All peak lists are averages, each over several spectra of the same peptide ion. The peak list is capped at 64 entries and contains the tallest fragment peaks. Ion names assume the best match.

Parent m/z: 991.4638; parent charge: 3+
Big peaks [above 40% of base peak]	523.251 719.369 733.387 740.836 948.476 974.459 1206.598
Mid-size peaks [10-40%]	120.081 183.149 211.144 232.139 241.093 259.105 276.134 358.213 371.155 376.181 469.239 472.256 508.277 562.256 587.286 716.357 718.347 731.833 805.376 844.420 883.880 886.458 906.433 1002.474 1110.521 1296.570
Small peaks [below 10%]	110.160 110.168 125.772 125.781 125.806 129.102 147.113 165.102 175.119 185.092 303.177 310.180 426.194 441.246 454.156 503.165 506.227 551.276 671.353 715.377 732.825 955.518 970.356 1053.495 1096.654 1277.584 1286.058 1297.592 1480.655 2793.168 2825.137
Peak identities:
| m/z | ion |
|---|---|
| 175.12 | y1 |
| 232.14 | y2 |
| 562.26 | y5 |
| 718.35 | y7 |
| 805.38 | y8 |
| 906.43 | y9 |
| 1053.50 | y10 |
| 1110.52 | y11 |
| 1296.57 | y13 |
| 1480.66 | y15 |
| 740.84 | y15 2+ |
| 883.88 | y18 2+ |
| 731.83 | y15-H2O 2+ |
| 371.16 | int(PSGE) |
| 120.08 | F immonium |
| 1297.59 | y13 isotope |
Candidates, best first:
1) GLNFAVQYQGKN[+0.9840]GNPSGEGFTSGVTNN[+0.9840]GR: 55%
2) GLNFAVQYQGKNGN[+0.9840]PSGEGFTSGVTNN[+0.9840]GR: 20%
3) GLN[+0.9840]FAVQYQGKNGNPSGEGFTSGVTNN[+0.9840]GR: 10%
From protein: Outer membrane porin C (ompC, P06996)

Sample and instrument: The sample was sourced from Escherichia coli. The experiment used HCD for fragmentation.